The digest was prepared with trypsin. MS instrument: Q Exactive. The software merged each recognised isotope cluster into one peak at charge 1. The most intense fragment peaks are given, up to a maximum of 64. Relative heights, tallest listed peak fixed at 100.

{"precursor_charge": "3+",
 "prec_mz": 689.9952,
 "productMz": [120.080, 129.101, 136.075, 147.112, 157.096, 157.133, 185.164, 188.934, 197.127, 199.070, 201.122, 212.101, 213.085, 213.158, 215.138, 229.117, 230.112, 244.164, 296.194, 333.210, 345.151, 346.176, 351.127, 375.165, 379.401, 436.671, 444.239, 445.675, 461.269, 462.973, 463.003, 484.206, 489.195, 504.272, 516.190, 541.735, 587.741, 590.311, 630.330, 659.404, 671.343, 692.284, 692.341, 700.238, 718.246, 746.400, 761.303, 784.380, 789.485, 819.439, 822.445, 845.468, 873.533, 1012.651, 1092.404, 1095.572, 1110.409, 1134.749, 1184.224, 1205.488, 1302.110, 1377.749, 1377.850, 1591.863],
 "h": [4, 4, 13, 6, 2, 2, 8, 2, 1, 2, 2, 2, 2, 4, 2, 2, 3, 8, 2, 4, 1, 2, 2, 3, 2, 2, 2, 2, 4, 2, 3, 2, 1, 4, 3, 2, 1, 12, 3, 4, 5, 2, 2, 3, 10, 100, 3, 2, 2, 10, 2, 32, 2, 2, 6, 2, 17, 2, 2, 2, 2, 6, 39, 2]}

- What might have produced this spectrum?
    QTYPDSSESDLVGVEQSVK [high, 99%]

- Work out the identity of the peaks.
  147.112 y1
333.210 y3
461.269 y4
590.311 y5
746.400 y7
845.468 y8
230.112 b2
692.284 b6
1110.409 b10
129.101 y1-H2O
444.239 y4-NH3
212.101 b2-H2O
213.085 b2-NH3
375.165 b3-H2O
761.303 b7-H2O
1092.404 b10-H2O
1205.488 b11-H2O
157.096 int VG
185.164 int LV-CO
201.122 int DL-CO
213.158 int LV
229.117 int DL
516.190 int PDSSE
136.075 imm(Y)